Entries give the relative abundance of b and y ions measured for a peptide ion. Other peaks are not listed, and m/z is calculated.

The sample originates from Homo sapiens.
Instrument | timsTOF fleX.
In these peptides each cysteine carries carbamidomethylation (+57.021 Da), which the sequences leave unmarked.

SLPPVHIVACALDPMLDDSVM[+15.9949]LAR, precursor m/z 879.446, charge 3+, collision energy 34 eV
843.509, 21 <b8>
914.546, 62 <b9>
922.430, 88 <y8>
972.982, 91 <b18(2+)>
1016.498, 62 <b19(2+)>
1035.514, 21 <y9>
1066.032, 83 <b20(2+)>
1074.576, 100 <b10>
1145.614, 55 <b11>

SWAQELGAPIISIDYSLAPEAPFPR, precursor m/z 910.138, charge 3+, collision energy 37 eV
843.400, 33 <b8>
884.462, 55 <y8>
940.452, 31 <b9>
943.507, 94 <y17(2+)>
979.025, 37 <y18(2+)>
997.547, 100 <y9>
1007.536, 81 <y19(2+)>
1053.536, 51 <b10>
1064.078, 24 <y20(2+)>
1084.579, 12 <y10>
1128.599, 71 <y21(2+)>
1166.620, 56 <b11>
1366.737, 28 <b13>

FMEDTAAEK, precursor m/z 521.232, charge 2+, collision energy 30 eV
523.186, 59 <b4>
763.347, 72 <y7>
766.308, 17 <b7>
894.387, 100 <y8>
895.350, 55 <b8>

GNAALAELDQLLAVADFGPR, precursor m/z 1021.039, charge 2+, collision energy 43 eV
855.421, 55 <b9>
945.515, 90 <y9>
983.479, 100 <b10>
1058.599, 47 <y10>
1209.647, 48 <b12>

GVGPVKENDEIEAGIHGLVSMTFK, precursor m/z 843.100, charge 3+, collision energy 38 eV
882.475, 76 <y8>
908.465, 89 <b18(2+)>
930.962, 49 <y17(2+)>
958.000, 100 <b19(2+)>
1019.534, 20 <y9>
1025.490, 47 <b10>
1059.530, 80 <y19(2+)>
1109.065, 78 <y20(2+)>